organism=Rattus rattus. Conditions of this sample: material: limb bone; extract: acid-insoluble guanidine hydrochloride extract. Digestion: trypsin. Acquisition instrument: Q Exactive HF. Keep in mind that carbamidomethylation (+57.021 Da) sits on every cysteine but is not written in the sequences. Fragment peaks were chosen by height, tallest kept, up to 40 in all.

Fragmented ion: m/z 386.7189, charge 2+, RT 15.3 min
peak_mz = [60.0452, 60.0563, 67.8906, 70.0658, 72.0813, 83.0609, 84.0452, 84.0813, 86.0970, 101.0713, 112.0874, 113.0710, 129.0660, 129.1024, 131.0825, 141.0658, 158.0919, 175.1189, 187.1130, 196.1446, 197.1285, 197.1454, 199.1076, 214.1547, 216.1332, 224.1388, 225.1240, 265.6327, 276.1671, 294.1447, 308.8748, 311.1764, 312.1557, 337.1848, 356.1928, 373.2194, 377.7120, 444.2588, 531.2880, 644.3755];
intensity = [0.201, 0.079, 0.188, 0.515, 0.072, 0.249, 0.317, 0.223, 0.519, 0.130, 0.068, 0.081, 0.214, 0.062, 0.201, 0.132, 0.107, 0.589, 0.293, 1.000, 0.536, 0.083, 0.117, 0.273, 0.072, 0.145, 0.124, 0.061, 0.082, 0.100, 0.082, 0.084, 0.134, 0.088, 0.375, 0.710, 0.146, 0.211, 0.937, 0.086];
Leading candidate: QLSAPTR
Confidence: 99%
Monoisotopic mass: 771.4239 Da
Mass error: -0.8 ppm
Share of listed intensity explained: 60%
Backbone bonds with an ion: 6 of 6
Protein: Collagen type XI alpha 2 chain (Col11a2, A0ABK0M6S3)
Cleavage: one end was not made by the enzyme
Fragment annotation: 60.0452 imm(S); 70.0658 imm(P); 84.0452 imm(Q-NH3); 86.0970 imm(L/I); 101.0713 a1; 112.0874 imm(R-NH3); 158.0919 y1-NH3; 175.1189 y1; 199.1076 int(PT); 214.1547 a2; 224.1388 b2-H2O; 225.1240 b2-NH3; 276.1671 y2; 312.1557 b3-NH3; 356.1928 y3-NH3; 373.2194 y3; 377.7120 precursor-H2O++; 444.2588 y4; 531.2880 y5; 644.3755 y6